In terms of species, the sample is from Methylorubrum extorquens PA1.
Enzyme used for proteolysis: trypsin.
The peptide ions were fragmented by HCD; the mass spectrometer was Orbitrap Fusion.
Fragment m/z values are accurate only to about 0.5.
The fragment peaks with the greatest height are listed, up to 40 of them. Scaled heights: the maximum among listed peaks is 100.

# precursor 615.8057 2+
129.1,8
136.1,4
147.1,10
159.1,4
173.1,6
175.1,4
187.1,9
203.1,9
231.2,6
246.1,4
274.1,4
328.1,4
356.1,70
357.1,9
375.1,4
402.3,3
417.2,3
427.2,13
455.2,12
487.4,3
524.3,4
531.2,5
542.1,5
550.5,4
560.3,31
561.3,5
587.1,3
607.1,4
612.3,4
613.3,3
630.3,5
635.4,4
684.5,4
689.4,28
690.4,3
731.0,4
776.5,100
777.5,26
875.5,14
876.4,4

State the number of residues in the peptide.
It contains 11 residues.

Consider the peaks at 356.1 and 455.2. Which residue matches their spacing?
The observed gap, 99.1, agrees with the residue mass of valine (V), 99.1.

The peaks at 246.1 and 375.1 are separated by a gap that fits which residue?
A gap of 129.0 fits glutamate (E), residue mass 129.0.

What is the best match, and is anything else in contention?
(-17.03)-QIMVSEGQEVK - 99%

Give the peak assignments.
y7	776.5
b3	356.1
y5	560.3
y6	689.4
y7 iso1	777.5
y8	875.5
a4	427.2
b4	455.2
y1	147.1
b3 iso1	357.1
y1-H2O	129.1
y5 iso1	561.3
y8 iso1	876.4
y2	246.1
a3	328.1
b5-H2O	524.3
y3	375.1
y6 iso1	690.4